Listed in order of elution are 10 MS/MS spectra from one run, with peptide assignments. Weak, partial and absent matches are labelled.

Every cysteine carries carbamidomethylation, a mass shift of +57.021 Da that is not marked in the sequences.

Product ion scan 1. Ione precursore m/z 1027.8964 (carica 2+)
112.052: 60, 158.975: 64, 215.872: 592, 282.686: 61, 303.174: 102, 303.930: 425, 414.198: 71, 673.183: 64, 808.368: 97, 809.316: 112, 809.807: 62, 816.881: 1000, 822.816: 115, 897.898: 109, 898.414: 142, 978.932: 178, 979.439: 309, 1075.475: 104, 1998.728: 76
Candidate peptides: none found

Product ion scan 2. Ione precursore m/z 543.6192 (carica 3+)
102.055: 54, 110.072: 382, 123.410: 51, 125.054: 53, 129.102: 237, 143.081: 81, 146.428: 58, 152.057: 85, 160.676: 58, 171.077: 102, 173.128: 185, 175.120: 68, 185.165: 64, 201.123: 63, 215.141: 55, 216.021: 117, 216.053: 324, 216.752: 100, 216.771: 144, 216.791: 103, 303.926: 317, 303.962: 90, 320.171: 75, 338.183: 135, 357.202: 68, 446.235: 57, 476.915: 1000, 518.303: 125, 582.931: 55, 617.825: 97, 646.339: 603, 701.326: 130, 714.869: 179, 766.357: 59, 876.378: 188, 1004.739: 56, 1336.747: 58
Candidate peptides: no reliable match

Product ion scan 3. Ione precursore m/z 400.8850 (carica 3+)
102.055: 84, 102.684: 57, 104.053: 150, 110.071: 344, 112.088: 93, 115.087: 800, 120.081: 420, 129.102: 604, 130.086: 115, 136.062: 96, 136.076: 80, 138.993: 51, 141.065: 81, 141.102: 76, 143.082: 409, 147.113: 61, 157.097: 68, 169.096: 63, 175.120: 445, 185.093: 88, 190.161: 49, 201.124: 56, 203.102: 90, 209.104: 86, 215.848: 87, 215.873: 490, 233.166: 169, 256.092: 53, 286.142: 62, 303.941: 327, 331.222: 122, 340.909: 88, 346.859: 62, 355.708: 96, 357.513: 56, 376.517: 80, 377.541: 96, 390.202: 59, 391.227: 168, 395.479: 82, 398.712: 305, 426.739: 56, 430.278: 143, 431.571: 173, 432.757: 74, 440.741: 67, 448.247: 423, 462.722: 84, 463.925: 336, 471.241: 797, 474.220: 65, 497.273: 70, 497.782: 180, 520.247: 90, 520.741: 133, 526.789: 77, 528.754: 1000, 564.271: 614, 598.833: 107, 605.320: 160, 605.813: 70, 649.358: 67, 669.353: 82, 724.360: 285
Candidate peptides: unknown

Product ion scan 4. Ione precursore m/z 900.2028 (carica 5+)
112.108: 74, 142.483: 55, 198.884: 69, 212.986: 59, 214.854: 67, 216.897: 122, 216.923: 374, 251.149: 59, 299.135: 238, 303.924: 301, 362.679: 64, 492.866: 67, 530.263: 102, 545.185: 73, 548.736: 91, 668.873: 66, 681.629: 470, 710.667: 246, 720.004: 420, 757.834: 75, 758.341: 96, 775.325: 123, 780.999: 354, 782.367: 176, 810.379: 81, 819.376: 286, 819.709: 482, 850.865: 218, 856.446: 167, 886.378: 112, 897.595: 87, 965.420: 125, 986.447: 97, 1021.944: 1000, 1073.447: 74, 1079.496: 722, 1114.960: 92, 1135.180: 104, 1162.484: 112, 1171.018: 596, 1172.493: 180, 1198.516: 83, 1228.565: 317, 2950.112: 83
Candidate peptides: unknown

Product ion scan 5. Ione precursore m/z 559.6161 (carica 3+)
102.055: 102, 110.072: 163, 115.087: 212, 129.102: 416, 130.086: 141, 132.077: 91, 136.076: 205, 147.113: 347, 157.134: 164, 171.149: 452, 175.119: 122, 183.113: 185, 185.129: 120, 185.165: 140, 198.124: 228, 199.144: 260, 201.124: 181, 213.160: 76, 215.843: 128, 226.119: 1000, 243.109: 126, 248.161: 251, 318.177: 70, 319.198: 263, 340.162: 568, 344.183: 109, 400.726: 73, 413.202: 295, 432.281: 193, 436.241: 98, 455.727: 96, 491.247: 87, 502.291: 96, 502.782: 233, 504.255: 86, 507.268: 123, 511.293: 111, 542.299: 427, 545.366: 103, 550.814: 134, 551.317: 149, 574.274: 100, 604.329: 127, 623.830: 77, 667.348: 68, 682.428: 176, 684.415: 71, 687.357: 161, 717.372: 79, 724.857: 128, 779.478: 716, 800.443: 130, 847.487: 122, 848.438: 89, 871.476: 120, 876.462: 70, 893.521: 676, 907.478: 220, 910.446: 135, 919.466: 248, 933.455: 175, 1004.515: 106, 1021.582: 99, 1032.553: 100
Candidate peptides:
- EVDSGNDIYGNPIKR, probability 80%
- something else, probability 20%
Interpreted peaks: a1 102.055, imm Y 136.076, y1 175.119, a2 201.124, y11^2+ 623.830, y12^2+ 667.348, y6 684.415, y13^2+ 724.857, y7 847.487

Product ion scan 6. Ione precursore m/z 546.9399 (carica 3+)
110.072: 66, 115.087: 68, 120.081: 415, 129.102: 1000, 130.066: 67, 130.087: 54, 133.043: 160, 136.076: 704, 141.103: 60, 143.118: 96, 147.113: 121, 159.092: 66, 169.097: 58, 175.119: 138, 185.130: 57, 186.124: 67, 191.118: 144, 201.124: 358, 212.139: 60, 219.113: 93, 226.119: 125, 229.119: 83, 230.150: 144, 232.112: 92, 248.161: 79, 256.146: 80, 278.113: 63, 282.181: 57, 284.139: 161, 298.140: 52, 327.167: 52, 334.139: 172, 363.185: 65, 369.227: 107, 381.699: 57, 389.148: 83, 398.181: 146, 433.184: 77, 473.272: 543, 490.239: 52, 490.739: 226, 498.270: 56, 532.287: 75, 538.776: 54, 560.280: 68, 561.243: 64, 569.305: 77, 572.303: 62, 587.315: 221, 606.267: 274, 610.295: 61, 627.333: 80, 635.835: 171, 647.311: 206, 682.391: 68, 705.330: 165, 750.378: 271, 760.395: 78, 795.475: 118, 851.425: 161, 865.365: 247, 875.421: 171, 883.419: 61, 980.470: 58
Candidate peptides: no reliable match

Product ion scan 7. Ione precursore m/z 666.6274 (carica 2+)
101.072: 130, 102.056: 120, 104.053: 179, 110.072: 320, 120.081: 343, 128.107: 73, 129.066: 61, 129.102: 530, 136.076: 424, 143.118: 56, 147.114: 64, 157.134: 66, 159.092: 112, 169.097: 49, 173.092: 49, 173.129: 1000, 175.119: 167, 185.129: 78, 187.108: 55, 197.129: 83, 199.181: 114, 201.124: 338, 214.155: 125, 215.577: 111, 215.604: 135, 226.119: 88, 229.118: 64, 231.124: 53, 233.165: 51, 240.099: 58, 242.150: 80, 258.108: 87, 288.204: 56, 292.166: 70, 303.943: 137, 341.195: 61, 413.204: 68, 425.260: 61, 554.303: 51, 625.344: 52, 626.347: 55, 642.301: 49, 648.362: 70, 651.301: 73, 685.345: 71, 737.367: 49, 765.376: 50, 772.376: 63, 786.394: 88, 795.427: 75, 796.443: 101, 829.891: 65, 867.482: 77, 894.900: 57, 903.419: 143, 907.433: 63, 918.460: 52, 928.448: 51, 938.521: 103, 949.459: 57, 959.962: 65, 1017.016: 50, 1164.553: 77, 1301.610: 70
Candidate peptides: unidentified

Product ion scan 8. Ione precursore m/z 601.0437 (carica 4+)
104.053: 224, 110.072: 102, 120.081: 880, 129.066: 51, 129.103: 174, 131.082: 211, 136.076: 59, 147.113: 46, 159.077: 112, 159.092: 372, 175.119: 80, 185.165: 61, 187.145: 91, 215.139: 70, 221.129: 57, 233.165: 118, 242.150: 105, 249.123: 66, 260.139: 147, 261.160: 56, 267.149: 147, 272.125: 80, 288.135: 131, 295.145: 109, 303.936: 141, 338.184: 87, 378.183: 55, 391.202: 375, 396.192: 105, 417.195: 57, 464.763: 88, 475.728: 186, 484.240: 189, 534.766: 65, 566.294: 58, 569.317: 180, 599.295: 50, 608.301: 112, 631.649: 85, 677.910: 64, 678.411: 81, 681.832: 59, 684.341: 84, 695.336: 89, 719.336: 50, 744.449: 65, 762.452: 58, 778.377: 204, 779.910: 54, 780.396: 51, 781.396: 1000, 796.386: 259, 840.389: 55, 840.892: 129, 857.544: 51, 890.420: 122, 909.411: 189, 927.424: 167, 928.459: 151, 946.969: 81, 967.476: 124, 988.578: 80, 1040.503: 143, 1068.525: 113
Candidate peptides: unknown

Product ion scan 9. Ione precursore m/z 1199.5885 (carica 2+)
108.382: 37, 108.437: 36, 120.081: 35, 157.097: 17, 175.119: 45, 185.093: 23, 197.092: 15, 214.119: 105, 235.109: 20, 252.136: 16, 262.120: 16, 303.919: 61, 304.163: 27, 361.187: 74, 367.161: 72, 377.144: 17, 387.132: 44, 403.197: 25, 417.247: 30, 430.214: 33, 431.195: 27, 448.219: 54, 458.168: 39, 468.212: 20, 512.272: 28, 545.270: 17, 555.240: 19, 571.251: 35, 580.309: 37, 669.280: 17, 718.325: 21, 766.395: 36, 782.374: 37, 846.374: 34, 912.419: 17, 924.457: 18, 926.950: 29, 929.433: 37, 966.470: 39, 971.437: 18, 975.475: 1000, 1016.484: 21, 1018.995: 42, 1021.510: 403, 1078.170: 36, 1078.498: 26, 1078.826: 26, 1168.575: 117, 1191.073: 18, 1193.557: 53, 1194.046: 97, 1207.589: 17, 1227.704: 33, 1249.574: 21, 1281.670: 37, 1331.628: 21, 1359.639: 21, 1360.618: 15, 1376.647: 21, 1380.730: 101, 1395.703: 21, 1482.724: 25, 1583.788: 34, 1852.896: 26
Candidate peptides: no confident match
A peptide near this m/z would explain some peaks: VNFSPPGDTSNLFPGTWYLER, charge 2, m/z 1199.08; its peaks: y1 175.119, b2 214.119, y2 304.163, b3 361.187, y3 417.247, b4 448.219, b5 545.270, y4 580.309, y7 924.457, y8 1021.510, y9 1168.575, y10 1281.670, b13 1376.647, y11 1395.703, y13 1583.788, y16 1852.896

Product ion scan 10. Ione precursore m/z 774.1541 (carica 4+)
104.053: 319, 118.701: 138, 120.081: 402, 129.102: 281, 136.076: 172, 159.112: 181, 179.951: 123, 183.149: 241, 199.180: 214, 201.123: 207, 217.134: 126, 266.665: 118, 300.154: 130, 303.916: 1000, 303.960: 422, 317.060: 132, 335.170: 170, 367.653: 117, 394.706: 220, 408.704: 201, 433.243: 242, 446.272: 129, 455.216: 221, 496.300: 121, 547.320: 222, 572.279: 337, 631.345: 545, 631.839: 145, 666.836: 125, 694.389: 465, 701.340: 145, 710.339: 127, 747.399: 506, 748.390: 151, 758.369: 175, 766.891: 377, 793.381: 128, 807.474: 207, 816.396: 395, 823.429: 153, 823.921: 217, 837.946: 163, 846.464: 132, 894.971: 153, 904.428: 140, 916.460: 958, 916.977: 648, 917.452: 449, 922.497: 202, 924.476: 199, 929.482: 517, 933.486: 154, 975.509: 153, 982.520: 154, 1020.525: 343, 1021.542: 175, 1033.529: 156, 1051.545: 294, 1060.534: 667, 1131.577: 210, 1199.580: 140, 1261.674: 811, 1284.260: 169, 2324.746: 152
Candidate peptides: unknown

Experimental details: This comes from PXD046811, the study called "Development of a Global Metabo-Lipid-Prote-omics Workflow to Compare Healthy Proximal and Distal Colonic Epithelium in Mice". Source species: Mus musculus. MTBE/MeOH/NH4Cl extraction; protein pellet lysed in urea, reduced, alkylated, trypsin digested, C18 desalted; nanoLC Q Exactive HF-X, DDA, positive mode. Experimental condition: genotype: wild type; health: healthy. Peptides were generated by digestion with trypsin. Recorded with HCD fragmentation (instrument: Q Exactive HF-X).